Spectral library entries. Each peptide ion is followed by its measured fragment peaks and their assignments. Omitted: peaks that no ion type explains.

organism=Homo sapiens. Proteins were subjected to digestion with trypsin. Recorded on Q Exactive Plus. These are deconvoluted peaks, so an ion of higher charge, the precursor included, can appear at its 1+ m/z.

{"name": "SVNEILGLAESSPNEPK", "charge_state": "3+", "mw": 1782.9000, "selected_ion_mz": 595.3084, "peak_list": [[102.0554, 24, "imm. E"], [129.1024, 30, "y1-H2O"], [143.1181, 19, "internal LG-CO"], [147.1126, 12, "y1"], [159.1129, 100, "a2"], [171.1128, 26, "internal LG"], [173.0917, 15, "internal AE-CO"], [187.1077, 39, "b2"], [201.0871, 26, "internal AE"], [212.1030, 4, "internal PN"], [216.0990, 4, "internal NE-CO"], [227.1750, 6, "internal IL"], [242.1497, 9, "internal GLA"], [244.0928, 30, "internal NE"], [244.1654, 40, "y2"], [284.1976, 18, "internal ILG"], [292.6554, 21, "y5^2"], [301.1500, 7, "b3"], [341.1449, 18, "internal PNE"], [357.1756, 25, "internal NEI"], [430.1923, 16, "b4"], [525.2650, 5, "b5-H2O"], [543.2730, 13, "b5"], [584.3030, 94, "y5"], [671.3388, 32, "y6"], [695.3702, 13, "b7-H2O"], [696.3593, 23, "b7-NH3"], [713.3846, 26, "b7"], [758.3668, 88, "y7"], [826.4622, 8, "b8"], [887.4115, 61, "y8"], [958.4449, 50, "y9"], [1241.6292, 5, "y12"], [1597.8137, 43, "y15"]]}
Certainty: confident, 99%

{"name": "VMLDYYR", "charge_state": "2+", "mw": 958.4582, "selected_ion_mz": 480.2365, "peak_list": [[136.0757, 9, "imm. Y"], [175.1192, 12, "y1"], [203.1212, 53, "a2"], [231.1162, 28, "b2"], [338.1813, 10, "y2"], [501.2438, 12, "y3"], [616.2701, 24, "y4"], [729.3574, 100, "y5"], [860.3967, 27, "y6"]]}
Certainty: confident, 99%

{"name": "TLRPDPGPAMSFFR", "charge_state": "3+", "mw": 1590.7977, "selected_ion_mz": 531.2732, "peak_list": [[104.0531, 7, "imm. M"], [120.0810, 10, "imm. F"], [127.0867, 2, "internal PG-CO"], [141.1019, 6, "internal PA-CO"], [155.0813, 3, "internal PG"], [169.0970, 11, "internal PA"], [175.1188, 3, "y1"], [187.1434, 10, "a2"], [215.1393, 2, "b2"], [235.1067, 2, "internal SF"], [322.1865, 3, "y2"], [360.1965, 4, "b7-H2O^2"], [371.2381, 2, "b3"], [452.2283, 2, "y3-NH3"], [453.2453, 3, "b9^2"], [469.2558, 6, "y3"], [496.2490, 1, "y9-H2O^2"], [505.2544, 4, "y9^2"], [556.2869, 37, "y4"], [583.3202, 32, "b5"], [687.3272, 59, "y5"], [709.3977, 5, "a7"], [737.3934, 100, "b7"], [758.3640, 41, "y6"], [834.4475, 11, "b8"], [855.4155, 54, "y7"], [905.4792, 15, "b9"], [912.4319, 2, "y8"], [1009.4826, 1, "y9"]]}
Certainty: confident, 99%

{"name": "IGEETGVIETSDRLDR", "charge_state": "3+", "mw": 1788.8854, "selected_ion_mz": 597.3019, "peak_list": [[300.1545, 3, "b3"], [591.6310, 2, "parent-NH3^3"], [630.8291, 15, "y11^2"], [736.8640, 3, "y13-H2O^2"], [801.3909, 2, "y14-H2O^2"], [862.4262, 2, "y7"], [928.4553, 3, "b9"], [991.4742, 4, "y8"], [1104.5631, 9, "y9"], [1203.6268, 4, "y10"], [1361.7003, 27, "y12"], [1490.7375, 24, "y13"], [1619.7861, 22, "y14"], [1658.7942, 8, "y15-H2O"], [1676.8052, 100, "y15"]]}
Certainty: confident, 99%

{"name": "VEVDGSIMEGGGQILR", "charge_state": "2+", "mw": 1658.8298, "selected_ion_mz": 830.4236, "peak_list": [[102.0552, 5, "imm. E"], [175.1188, 14, "y1"], [201.1234, 25, "a2"], [229.1181, 61, "b2"], [288.2021, 4, "y2"], [328.1868, 6, "b3"], [359.1543, 5, "internal VDGS"], [373.1719, 4, "internal DGSI"], [443.2097, 3, "b4"], [586.3712, 3, "y5"], [587.2644, 4, "b6"], [643.3868, 12, "y6"], [682.3365, 3, "b7-H2O"], [700.4135, 42, "y7"], [960.4926, 100, "y9"], [1073.5750, 34, "y10"], [1160.5920, 10, "y11"], [1217.6354, 18, "y12"], [1332.6530, 39, "y13"], [1431.7086, 22, "y14"]]}
Certainty: confident, 99%

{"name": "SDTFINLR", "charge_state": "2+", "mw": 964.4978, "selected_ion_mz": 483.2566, "peak_list": [[120.0810, 23, "imm. F"], [175.0713, 12, "a2"], [175.1187, 19, "y1"], [203.0661, 40, "b2"], [221.1280, 28, "internal TF-CO"], [231.1127, 6, "internal TF-H2O"], [249.1222, 8, "internal TF"], [286.1016, 18, "b3-H2O"], [288.2010, 3, "y2"], [304.1124, 19, "b3"], [373.2195, 5, "y6-H2O^2"], [402.2468, 38, "y3"], [474.2461, 11, "parent-H2O^2"], [515.3298, 100, "y4"], [662.3972, 88, "y5"], [763.4440, 60, "y6"], [860.4591, 13, "y7-H2O"]]}
Certainty: confident, 99%